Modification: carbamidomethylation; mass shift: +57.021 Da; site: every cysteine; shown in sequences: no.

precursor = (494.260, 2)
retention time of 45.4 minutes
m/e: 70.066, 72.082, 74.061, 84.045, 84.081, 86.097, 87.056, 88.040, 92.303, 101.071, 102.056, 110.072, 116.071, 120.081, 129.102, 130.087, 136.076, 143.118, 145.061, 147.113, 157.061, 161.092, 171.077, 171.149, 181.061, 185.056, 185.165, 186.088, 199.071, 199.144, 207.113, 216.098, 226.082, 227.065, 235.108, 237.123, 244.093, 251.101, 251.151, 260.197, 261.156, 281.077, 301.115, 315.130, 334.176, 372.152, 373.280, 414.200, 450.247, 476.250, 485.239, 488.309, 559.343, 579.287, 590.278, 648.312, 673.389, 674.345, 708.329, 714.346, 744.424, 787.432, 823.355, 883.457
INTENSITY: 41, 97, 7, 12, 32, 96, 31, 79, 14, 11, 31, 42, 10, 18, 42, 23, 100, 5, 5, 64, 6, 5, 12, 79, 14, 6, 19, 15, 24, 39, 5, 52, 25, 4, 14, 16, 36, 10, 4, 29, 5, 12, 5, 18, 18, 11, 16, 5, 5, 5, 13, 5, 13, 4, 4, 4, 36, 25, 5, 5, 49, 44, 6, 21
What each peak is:
| m/z | ion |
|---|---|
| 147.113 | y1 |
| 260.197 | y2 |
| 373.280 | y3 |
| 488.309 | y4 |
| 559.343 | y5 |
| 673.389 | y6 |
| 744.424 | y7 |
| 244.093 | b2 |
| 315.130 | b3 |
| 129.102 | y1-H2O |
| 130.087 | y1-NH3 |
| 226.082 | b2-H2O |
| 227.065 | b2-NH3 |
| 87.056 | a1 |
| 216.098 | a2 |
| 301.115 | internal NAD |
| 372.152 | internal ANAD |
| 414.200 | internal NADI |
| 84.045 | immonium E-H2O |
| 84.081 | immonium K-NH3 |
| 86.097 | immonium L/I |
| 88.040 | immonium D |
| 102.056 | immonium E |
Likeliest peptide: NEANADILK
Conf.: confident, 99%
Runners-up: none close
Mods: none
Chemical formula: C41H70N12O16
Monoisotopic mass: 986.5033 Da
Backbone bonds with an ion: 7 of 8
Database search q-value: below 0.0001
Source protein: RELT-like protein 1 (Rell1, Q8K2J7)
Taxon: Mus musculus
Neutral mass: 986.505 Da

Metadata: Organism of origin: Mus musculus. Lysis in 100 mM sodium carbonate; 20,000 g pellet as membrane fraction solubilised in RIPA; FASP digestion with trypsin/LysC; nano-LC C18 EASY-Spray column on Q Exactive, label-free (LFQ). Sample details: strain: CT26; tumor type: colorectal cancer; extract: membrane-enriched fraction. The protease here was trypsin. Fragmentation was carried out by HCD, with Q Exactive as the instrument.